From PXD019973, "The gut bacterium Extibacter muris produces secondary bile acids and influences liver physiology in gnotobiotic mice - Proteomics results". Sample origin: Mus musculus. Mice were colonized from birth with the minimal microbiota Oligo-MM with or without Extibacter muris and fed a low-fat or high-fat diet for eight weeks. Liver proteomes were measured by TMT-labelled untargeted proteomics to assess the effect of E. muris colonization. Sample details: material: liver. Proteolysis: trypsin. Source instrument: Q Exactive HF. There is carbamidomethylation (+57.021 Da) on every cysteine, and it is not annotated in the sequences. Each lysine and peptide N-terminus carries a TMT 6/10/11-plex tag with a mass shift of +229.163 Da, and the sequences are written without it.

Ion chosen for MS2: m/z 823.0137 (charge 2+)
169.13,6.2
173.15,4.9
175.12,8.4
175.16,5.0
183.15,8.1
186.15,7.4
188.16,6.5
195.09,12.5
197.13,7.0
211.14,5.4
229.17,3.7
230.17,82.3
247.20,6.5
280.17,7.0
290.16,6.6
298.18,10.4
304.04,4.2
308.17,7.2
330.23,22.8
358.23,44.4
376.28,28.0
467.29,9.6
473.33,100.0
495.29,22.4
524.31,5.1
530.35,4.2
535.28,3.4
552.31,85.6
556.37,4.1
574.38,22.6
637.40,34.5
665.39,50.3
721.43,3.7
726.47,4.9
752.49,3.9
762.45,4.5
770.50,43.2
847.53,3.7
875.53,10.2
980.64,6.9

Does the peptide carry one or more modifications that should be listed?
No modification to report.

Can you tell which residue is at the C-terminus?
Lysine, written K.

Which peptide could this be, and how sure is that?
QHGIPIPVTPK (very high)

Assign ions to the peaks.
  473.33 y(2)
  552.31 b(3)
  230.17 tag ion
  665.39 b(4)
  358.23 b(1)
  770.50 y(5)
  637.40 a(4)
  376.28 y(1)
  330.23 a(1)
  574.38 y(3)
  495.29 b(2)
  195.09 internal-HG
  298.18 internal-PVT
  875.53 b(6)
  467.29 a(2)
  183.15 internal-IP-CO
  308.17 internal-HGI
  197.13 internal-PV
  280.17 internal-PVT-H2O
  980.64 y(7)
  169.13 internal-PV-CO
  211.14 internal-IP
  524.31 a(3)
  762.45 b(5)
  556.37 y(3)-H2O
  752.49 y(5)-H2O
  847.53 a(6)
  535.28 b(3)-NH3